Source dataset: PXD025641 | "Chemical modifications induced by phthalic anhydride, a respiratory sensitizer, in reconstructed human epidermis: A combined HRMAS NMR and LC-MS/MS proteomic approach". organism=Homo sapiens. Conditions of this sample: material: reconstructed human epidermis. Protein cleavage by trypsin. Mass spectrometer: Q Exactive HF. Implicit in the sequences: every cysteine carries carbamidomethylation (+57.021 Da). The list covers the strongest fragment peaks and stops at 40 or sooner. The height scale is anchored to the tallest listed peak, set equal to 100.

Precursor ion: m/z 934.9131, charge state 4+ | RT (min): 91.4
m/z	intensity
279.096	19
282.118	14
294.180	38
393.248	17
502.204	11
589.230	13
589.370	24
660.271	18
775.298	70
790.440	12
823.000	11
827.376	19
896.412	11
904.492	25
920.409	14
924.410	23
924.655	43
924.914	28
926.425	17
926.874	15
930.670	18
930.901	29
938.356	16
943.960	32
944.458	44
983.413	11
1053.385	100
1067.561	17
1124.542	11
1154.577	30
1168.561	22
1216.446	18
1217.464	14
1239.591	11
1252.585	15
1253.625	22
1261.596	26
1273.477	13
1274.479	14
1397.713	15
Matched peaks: 279.096 -> int DY | 282.118 -> b3+ | 294.180 -> y2+ | 393.248 -> y3+ | 502.204 -> b5+ | 589.230 -> b6+ | 589.370 -> y5+ | 660.271 -> b7+ | 775.298 -> b8+ | 790.440 -> y7+ | 904.492 -> y8+ | 938.356 -> b9+ | 943.960 -> y17++ | 944.458 -> y17++ iso1 | 1053.385 -> b10+ | 1067.561 -> y9+ | 1124.542 -> y20++ | 1154.577 -> y10+ | 1216.446 -> b11+ | 1252.585 -> y23-NH3++ | 1273.477 -> b12+ | 1274.479 -> b12+ iso1 | 1397.713 -> y13+
Putative peptide: HGSYGSADYDYGESGFR(cit)HSQHGSVSYNSNPVVFK 0.95
Theoretical neutral mass: 3735.6251 Da | Error: -0.5 ppm | Matched intensity: 64% | Bond coverage: 19 of 33